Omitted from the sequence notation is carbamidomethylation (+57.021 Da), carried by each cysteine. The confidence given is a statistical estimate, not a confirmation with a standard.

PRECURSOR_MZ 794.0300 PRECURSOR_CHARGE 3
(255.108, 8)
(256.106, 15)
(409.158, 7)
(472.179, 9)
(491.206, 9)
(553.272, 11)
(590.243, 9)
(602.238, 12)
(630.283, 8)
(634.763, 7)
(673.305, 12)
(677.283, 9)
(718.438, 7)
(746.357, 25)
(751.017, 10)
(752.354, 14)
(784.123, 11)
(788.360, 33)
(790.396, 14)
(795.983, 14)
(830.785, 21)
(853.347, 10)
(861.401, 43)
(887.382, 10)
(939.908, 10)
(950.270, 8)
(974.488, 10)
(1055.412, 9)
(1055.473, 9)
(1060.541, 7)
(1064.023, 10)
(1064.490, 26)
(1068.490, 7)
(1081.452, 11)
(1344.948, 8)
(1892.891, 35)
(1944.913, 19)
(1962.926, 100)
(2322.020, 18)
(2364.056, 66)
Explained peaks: y(7) (861.401); y(8) +I (974.488); y(13)²⁺ (752.354); y(17) (1962.926); b(2) +[+26.0157]-NN (255.108); y(17)-H2O (1944.913); b(4)-NH3 (472.179); b(11)-H2O²⁺ (630.283); p-NH3³⁺ (788.360)
Best candidate: [+26.0157]-NNYATMRPDSTEIDQDTINR
Probability: 0.35
Other contenders: nothing close
Measured neutral mass: 2379.068 Da

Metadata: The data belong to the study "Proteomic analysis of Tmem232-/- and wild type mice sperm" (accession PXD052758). Sample origin: Mus musculus. Recorded for this sample: material: sperm from caudal epididymis; time: 8 weeks old; multiplexed genotypes: Tmem232 knockout and wild type. Proteolytic enzyme: trypsin. The mass spectrometer was timsTOF Pro. The peak lists were processed by MaxQuant, which moves fragments of known charge to their 1+ m/z.